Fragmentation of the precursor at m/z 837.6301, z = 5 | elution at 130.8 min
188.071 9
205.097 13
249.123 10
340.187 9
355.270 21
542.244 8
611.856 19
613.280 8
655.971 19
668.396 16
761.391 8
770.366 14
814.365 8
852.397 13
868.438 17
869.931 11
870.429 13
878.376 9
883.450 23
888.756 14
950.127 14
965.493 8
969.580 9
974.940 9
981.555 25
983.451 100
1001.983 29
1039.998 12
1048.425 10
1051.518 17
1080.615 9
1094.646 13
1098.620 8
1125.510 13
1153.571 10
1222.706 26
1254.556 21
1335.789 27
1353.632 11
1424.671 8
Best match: KIIPTLEEGLQLPSPTATSQLPLESDAVEC(cam)LNYQHYK via the M+1 peak
Est. probability: 0.60
Close rivals: KIIPTLEEGLQLPSPTATSQ(deam)LPLESDAVEC(cam)LNYQHYK 0.30
From protein: Heterogeneous nuclear ribonucleoprotein K (HNRNPK, P61978)
Marked peaks, assuming the first: 852.40 = y6 | 965.49 = y7 | 1125.51 = y8 | 1254.56 = y9 | 1353.63 = y10 | 1424.67 = y11 | 878.38 = y14++ | 983.45 = y16++ | 655.97 = y16+++ | 1040.00 = y17++ | 888.76 = y23+++ | 950.13 = y25+++ | 355.27 = b3 | 981.56 = b9 | 1094.65 = b10 | 1222.71 = b11 | 611.86 = b11++ | 1335.79 = b12 | 668.40 = b12++ | 974.94 = y16-NH3++ | 340.19 = int PLE | 542.24 = int PLESD | 613.28 = int PLESDA

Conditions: The specimen is from Homo sapiens. The sample: material: cell lysate tryptic digest; method: 1D RP UHPLC-MS/MS, 180 min gradient. Proteolytic enzyme: trypsin. For these spectra the fragmentation method was HCD.